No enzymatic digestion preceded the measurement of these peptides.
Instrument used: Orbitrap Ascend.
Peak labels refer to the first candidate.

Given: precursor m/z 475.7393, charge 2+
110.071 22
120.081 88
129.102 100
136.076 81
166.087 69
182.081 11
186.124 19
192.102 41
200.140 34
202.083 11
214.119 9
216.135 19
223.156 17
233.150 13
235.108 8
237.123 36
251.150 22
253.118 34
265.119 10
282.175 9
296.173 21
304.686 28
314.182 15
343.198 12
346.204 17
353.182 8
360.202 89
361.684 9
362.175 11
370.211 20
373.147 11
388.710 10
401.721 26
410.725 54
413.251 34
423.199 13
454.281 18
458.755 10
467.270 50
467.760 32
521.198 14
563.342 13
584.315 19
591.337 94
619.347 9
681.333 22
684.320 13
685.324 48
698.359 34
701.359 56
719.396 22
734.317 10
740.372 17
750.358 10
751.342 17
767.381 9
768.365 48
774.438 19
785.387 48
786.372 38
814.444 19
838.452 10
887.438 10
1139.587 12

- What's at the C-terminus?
  That is phenylalanine (F).

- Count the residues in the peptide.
  The peptide is 9 residues long.

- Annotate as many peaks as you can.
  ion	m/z
y1	166.09
y2	253.12
y7	751.34
b2	200.14
b3	314.18
b4	413.25
b6	584.32
b7	698.36
b8	785.39
y2-H2O	235.11
y5-NH3	521.20
y7-NH3	734.32
b3-H2O	296.17
b7-NH3	681.33
b8-H2O	767.38
b8-NH3	768.37
GNNS internal	373.15
imm(F)	120.08

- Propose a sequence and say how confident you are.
  * AKNVGNNSF: 0.99

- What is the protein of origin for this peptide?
  Arf-GAP with SH3 domain, ANK repeat and PH domain-containing protein 1 (ASAP1, Q9ULH1), residues 507 to 515.

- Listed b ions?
  b2, b3, b4, b6, b7 and b8.

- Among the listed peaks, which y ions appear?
  y1, y2 and y7.

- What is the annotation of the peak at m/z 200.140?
  For m/z 200.140, the assignment is b2: the first 2 residues (AK), charge 1+.